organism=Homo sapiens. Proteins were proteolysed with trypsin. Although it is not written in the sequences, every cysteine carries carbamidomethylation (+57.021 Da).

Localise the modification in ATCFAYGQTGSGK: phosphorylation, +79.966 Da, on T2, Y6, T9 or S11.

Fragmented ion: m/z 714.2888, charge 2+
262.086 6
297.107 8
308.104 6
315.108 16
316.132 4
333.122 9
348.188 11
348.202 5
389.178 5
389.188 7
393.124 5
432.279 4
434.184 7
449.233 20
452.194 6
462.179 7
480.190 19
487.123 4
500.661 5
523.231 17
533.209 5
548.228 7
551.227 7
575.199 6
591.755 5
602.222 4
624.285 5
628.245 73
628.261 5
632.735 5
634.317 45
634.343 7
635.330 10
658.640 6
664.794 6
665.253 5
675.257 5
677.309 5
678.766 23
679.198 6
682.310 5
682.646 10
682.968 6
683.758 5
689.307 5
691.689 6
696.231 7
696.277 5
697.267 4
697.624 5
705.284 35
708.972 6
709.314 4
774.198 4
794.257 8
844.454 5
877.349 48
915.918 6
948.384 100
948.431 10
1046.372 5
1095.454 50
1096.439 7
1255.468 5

It sits on Y6: ATCFAY[+79.9663]GQTGSGK. With the modification on Y6 there is a fit to y5 at 449.233, y7 at 634.317 and b6 at 794.257; with it on T9 there is not. It is Y6, and not T2, that fits y11²⁺ at 628.245, y9 at 948.384 and y10 at 1095.454. A fit to y4 at 348.188, y5 at 449.233 and y7 at 634.317 is obtained with Y6 and not with S11.

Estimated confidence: firm
Fragment ions:
  348.188 y4
  449.233 y5
  634.317 y7
  877.349 y8
  948.384 y9
  1095.454 y10
  548.228 y10²⁺
  1255.468 y11
  628.245 y11²⁺
  678.766 y12²⁺
  333.122 b3
  480.190 b4
  551.227 b5
  794.257 b6
  315.108 b3-H2O
  462.179 b4-H2O
  533.209 b5-H2O
  452.194 a4
  523.231 a5
  705.284 p-H2O²⁺
  262.086 internal-TC
  308.104 internal-CF